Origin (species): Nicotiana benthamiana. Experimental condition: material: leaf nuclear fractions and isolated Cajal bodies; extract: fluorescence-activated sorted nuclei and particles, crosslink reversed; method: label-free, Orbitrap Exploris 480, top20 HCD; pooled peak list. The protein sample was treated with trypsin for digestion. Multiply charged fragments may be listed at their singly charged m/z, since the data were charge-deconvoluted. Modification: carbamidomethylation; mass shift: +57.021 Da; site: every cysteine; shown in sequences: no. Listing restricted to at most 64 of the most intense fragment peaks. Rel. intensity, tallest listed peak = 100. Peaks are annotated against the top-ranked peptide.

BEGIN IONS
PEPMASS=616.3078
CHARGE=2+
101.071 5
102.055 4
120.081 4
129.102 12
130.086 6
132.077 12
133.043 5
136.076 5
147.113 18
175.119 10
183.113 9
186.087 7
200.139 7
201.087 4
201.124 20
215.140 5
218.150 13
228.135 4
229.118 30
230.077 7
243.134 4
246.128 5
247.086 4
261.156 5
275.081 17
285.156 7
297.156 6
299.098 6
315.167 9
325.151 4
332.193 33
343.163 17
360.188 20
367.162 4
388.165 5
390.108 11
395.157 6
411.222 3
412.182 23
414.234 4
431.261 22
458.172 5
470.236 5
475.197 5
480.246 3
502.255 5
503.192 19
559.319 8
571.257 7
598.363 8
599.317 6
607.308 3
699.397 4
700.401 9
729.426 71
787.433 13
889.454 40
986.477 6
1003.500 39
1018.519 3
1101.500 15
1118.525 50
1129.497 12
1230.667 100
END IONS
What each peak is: immonium Q 101.071; y1-H2O 129.102; y1-NH3 130.086; immonium C(cam) 133.043; y1 147.113; GQ internal 186.087; y2-H2O 200.139; a2 201.124; y2 218.150; QV internal 228.135; b2 229.118; DN internal 230.077; NC-CO internal 247.086; NC internal 275.081; GQV internal 285.156; a3 315.167; b3-H2O 325.151; y3 332.193; b3 343.163; NCL internal 388.165; DNC internal 390.108; y4-NH3 414.234; y4 431.261; a4 475.197; y9(2+) 502.255; b4 503.192; y5 559.319; y6-NH3 599.317; precursor-H2O(2+) 607.308; y7 729.426; y8 889.454; y9-NH3 986.477; y9 1003.500; y10-NH3 1101.500; y10 1118.525
Candidate sequences:
- IDNCLGQVNAK | tentative, 60%
- IDNCIGQVNAK | tentative, 40%
Leucine and isoleucine cannot be told apart here.
Neutral mass: 1230.601 Da